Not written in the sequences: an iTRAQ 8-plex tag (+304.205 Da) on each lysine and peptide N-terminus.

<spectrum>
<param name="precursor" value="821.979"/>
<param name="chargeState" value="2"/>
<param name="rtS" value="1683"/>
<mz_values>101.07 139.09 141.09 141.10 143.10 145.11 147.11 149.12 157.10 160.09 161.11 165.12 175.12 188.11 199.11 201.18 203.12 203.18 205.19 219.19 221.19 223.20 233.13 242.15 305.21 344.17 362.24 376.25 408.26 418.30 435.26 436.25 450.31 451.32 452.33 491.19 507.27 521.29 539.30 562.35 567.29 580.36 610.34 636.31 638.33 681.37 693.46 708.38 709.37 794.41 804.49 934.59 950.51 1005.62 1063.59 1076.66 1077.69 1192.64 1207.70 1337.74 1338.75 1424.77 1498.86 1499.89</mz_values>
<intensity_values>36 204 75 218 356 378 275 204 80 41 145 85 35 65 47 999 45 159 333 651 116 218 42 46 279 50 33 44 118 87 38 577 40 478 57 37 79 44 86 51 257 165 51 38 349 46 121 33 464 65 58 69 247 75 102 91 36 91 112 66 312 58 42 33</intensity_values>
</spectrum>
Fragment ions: 101.07 (Imm-Q), 305.21 (tag ion), 408.26 (a1), 436.25 (b1), 451.32 (y1), 539.30 (a2), 562.35 (y2-18), 567.29 (b2), 580.36 (y2), 610.34 (a3), 638.33 (b3), 681.37 (a4), 709.37 (b4), 934.59 (y5), 950.51 (b6), 1005.62 (y6), 1063.59 (b7), 1076.66 (y7), 1192.64 (b8), 1207.70 (y8)
Proposed peptide: MMAAIQIEK
Match confidence: 0.99
Modified residues: only the fixed ones | Calculated monoisotopic mass: 1641.9407 Da | Matched intensity: 38% | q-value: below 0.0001 | Organism: Acanthochromis polyacanthus | Precursor neutral mass: 1641.943 Da | Order not shown by the fragments: I5-Q6

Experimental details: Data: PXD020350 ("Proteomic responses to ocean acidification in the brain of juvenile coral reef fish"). The sample material stems from Acanthochromis polyacanthus. Experimental condition: material: whole brain; time: juvenile, 5 weeks old; extract: protein, tryptic peptides, SCX fractionated; mixed channels: control and elevated CO2 (short-term, long-term, inter-generational) for sensitive and tolerant parental phenotypes. The protein sample was treated with trypsin for digestion. Measured on Q Exactive HF.